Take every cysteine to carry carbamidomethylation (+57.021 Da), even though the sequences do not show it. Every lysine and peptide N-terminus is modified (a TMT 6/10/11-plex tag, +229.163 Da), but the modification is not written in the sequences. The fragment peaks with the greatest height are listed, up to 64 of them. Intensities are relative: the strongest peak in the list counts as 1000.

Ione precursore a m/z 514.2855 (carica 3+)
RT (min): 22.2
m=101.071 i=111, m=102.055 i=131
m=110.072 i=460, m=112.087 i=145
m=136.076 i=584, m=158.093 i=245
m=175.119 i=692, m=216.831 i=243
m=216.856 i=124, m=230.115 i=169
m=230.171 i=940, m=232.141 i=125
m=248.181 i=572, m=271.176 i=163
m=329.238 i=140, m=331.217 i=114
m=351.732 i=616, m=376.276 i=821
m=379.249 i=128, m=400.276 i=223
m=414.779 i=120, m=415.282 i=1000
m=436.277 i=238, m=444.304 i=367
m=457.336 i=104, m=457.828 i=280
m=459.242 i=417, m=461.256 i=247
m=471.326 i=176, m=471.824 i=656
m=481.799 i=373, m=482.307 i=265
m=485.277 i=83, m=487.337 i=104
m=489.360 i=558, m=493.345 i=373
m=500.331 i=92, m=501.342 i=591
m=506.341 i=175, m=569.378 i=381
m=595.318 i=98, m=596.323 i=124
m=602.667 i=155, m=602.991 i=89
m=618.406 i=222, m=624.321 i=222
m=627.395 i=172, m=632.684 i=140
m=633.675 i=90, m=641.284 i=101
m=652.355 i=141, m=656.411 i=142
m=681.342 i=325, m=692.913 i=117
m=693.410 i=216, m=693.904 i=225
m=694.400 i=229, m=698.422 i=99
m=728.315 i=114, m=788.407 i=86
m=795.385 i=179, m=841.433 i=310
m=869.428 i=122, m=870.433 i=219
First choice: GSSYGNQELK (very strong, 99%)
Theoretical neutral mass: 1539.8299 Da; Precursor mass error: +3.1 ppm; Taxon: Rattus norvegicus
Interpreted peaks: 230.171 -> tag ion; 376.276 -> y(1); 136.076 -> immonium Y; 489.360 -> y(2); 681.342 -> b(5); 461.256 -> b(3); 618.406 -> y(3); 624.321 -> b(4); 795.385 -> b(6); 102.055 -> immonium E; 596.323 -> a(4); 101.071 -> immonium Q

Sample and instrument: Origin (species): Rattus norvegicus. Sample conditions: material: adenohypophysis; multiplexed conditions: negative control and GnRH (gonadorelin) treated. The peptides come from proteins digested with trypsin. Instrument: Q Exactive HF, HCD.